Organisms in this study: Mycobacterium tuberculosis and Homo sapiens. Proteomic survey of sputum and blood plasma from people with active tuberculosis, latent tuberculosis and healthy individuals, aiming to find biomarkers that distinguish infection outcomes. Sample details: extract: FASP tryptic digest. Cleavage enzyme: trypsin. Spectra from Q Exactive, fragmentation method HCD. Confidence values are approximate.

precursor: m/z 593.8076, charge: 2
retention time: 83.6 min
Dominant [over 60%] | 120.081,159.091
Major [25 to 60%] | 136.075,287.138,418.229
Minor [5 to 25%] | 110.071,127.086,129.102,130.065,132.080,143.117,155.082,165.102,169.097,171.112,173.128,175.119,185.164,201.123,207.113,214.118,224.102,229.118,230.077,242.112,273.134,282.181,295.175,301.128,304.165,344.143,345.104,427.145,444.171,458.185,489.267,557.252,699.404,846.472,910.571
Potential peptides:
1) VNDDIIVNWV (0.75)
2) another sequence or form (0.25)
Neutral mass: 1185.601 Da
Annotation:
immonium W: 159.091
b2: 214.118
y2: 304.165
internal DDI: 344.143
internal NDD: 345.104
b4-NH3: 427.145
b4: 444.171
internal NDDI: 458.185
b5: 557.252